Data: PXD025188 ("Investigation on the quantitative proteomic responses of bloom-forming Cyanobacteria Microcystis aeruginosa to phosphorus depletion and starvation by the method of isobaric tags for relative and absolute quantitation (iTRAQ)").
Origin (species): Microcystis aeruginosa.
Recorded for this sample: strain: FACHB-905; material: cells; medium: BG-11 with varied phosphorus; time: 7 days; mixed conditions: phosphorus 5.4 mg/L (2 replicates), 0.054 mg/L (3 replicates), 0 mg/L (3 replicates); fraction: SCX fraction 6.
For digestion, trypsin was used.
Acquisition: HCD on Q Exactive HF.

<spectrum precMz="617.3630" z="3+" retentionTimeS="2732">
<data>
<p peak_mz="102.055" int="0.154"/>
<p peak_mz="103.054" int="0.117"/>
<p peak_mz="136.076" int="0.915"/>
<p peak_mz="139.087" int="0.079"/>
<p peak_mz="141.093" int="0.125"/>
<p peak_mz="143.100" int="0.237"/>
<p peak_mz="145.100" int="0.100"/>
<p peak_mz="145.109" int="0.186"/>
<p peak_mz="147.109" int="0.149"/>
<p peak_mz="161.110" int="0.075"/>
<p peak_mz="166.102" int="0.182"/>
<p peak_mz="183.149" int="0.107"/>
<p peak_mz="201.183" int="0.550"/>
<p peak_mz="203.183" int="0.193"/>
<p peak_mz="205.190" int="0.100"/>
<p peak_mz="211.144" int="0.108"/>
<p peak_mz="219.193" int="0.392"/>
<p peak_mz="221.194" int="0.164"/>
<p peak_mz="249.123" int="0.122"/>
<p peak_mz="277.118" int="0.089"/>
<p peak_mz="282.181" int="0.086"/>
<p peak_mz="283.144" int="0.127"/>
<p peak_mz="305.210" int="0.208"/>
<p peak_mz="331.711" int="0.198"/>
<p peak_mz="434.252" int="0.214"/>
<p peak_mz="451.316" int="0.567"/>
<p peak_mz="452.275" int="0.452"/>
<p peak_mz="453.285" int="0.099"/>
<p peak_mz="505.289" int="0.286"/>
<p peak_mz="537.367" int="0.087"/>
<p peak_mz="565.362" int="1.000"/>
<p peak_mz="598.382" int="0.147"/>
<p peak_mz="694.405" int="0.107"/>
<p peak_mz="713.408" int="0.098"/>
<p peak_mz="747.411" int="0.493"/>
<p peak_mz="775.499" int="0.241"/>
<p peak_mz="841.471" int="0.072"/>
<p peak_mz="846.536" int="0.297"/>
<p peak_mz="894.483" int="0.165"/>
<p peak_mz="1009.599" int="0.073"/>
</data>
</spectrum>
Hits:
1) [+304.2054]-FLPLAYFENK[+304.2054]	very high
Chemical formula: C76[13C]14H136N18[15N]2O21 | Calculated monoisotopic mass: 1849.0599 Da | Precursor error: +3.9 ppm | Backbone bonds with an ion: 7 of 9 | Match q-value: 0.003 | From protein: Branched-chain-amino-acid aminotransferase (ilvE, B0JQ09) | Residues: 8-17 | Taxon: Microcystis aeruginosa | Order not fixed by the main ion series: P3-L4, E8-N9
Assigned peaks: immonium E = 102.055, immonium Y = 136.076, internal-LP-CO = 183.149, internal-LP = 211.144, internal-FE-CO = 249.123, internal-FE = 277.118, internal-PLA = 282.181, cleaved tag = 305.210, y1 = 451.316, b1 = 452.275, a2 = 537.367, b2 = 565.362, y3 = 694.405, b4 = 775.499, y4 = 841.471, b5 = 846.536, b6 = 1009.599